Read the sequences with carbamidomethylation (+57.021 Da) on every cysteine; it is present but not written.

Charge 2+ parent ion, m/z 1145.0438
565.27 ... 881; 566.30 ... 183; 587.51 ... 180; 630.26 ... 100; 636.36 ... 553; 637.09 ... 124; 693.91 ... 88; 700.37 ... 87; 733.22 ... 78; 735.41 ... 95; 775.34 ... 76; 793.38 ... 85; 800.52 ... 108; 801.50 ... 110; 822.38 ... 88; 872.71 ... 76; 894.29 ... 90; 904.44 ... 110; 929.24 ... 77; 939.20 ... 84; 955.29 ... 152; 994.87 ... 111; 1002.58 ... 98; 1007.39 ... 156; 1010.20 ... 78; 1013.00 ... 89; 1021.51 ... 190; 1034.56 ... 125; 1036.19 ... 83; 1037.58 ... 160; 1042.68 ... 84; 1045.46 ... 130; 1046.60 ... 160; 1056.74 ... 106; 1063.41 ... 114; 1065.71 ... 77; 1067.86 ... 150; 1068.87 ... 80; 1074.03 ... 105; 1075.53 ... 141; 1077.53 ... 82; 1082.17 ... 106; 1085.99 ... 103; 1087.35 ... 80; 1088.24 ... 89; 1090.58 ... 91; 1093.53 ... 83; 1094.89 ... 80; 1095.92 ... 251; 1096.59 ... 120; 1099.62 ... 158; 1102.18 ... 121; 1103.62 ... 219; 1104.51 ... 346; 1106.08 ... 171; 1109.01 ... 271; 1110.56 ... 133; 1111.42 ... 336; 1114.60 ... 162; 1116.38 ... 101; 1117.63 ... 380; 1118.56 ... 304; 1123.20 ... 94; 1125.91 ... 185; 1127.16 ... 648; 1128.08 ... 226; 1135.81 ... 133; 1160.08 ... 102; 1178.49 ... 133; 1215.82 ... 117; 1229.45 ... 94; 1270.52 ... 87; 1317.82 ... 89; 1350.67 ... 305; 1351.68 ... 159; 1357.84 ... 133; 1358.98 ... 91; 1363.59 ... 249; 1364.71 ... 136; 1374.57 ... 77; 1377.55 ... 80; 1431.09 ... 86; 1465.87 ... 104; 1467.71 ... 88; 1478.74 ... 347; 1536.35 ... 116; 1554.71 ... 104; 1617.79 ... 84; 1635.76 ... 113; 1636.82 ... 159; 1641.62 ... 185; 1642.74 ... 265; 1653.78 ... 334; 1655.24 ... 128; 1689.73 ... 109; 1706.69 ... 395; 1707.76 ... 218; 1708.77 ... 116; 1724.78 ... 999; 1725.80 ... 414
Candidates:
1. GFQTTLYQGN(deam)GGGANSVAPGYTK (98%)
Calculated mass: 2288.0709 Da
Error: +0.9 ppm
Explained intensity: 38%
Observed mass: 2288.073 Da
Residues the ladder does not order: G1-L6, G9-N10, A14-N15, P19-K23
Matched peaks:
m/z 565.27: y5
m/z 566.30: y5 13C
m/z 630.26: b6-H2O
m/z 636.36: y6
m/z 735.41: y7
m/z 793.38: b7-H2O
m/z 822.38: y8
m/z 1007.39: y10
m/z 1093.53: b10-H2O
m/z 1104.51: y12-NH3
m/z 1111.42: b10
m/z 1178.49: y13
m/z 1350.67: y15
m/z 1351.68: y15 13C
m/z 1467.71: b15
m/z 1478.74: y16
m/z 1554.71: b16
m/z 1635.76: b17-H2O
m/z 1641.62: y17
m/z 1653.78: b17
m/z 1706.69: b18-H2O
m/z 1724.78: b18
m/z 1725.80: b18 13C

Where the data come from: The protease used was trypsin. Fragmentation was carried out by CID. The fragment scans are low resolution (about ±0.5 m/z).